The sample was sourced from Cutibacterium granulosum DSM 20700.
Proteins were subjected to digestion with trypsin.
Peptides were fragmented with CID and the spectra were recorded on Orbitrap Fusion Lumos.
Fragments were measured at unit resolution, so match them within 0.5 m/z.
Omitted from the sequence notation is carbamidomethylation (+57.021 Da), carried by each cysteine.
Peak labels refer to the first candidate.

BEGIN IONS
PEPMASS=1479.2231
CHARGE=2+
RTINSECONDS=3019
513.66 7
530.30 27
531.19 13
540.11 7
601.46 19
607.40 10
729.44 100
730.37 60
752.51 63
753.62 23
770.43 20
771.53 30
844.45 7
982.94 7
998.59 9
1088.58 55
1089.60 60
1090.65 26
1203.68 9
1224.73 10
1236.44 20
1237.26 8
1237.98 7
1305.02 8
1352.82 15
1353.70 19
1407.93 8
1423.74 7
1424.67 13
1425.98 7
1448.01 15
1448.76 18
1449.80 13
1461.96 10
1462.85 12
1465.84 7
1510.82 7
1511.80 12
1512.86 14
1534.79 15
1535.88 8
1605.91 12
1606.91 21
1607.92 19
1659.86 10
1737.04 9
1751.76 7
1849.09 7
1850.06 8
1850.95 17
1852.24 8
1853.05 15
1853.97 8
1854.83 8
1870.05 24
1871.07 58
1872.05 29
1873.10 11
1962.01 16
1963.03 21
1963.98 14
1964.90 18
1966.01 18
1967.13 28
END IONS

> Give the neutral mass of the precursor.
2956.432 Da. Working: subtract the proton mass 1.00728 from the m/z, then multiply by 2.

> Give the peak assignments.
y4 530.30
y4 iso1 531.19
y5 601.46
b5 607.40
y6 729.44
y6 iso1 730.37
b6-H2O 752.51
b6-H2O iso1 753.62
b6 770.43
y7 844.45
y9 1088.58
y10 1203.68
y22^2+ 1305.02
b11 1352.82
b12 1423.74
b13 1510.82
y13 1534.79
y13 iso1 1535.88
y14 1605.91
y16 1849.09
y16 iso1 1850.06
b16 1870.05
y17 1962.01
y17 iso1 1963.03

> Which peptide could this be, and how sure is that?
- VLHEKYPELNEASPFDMIDKAPEER (0.99)